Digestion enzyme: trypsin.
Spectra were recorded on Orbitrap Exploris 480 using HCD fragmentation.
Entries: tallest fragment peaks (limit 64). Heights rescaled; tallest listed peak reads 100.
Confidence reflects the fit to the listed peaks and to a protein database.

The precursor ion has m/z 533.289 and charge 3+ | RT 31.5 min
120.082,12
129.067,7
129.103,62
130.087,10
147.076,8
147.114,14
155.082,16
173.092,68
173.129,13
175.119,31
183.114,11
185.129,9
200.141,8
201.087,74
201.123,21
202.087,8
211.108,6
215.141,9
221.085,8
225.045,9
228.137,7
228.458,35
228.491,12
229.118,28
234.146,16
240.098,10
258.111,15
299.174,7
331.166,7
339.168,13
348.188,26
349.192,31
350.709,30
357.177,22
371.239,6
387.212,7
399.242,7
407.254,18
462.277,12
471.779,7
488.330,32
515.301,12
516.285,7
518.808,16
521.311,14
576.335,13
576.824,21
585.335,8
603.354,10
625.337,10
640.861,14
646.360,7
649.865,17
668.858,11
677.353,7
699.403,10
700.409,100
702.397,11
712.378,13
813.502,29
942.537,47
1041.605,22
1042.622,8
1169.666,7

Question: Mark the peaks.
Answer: y1 at 175.119 | y4 at 488.330 | y5 at 603.354 | y6 at 700.409 | y6^2+ at 350.709 | y7 at 813.502 | y7^2+ at 407.254 | y8 at 942.537 | y8^2+ at 471.779 | y9 at 1041.605 | y9^2+ at 521.311 | y10 at 1169.666 | y10^2+ at 585.335 | y11^2+ at 649.865 | y12^2+ at 699.403 | b2 at 201.087 | b13^2+ at 712.378 | y10-H2O^2+ at 576.335 | y10-NH3^2+ at 576.824 | y11-H2O^2+ at 640.861 | a2 at 173.092 | internal-QV-CO at 200.141 | internal-EV-CO at 201.123 | internal-EV-H2O at 211.108 | internal-QV at 228.137 | internal-EV at 229.118 | internal-EQ-H2O at 240.098 | internal-EQ at 258.111 | internal-VEQ-H2O at 339.168 | internal-VEQ at 357.177

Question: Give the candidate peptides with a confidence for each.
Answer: AEVEQVELPDGKKR [0.99]

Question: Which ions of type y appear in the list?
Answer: y1, y4, y5, y6, y7, y8, y9, y10, y11 and y12.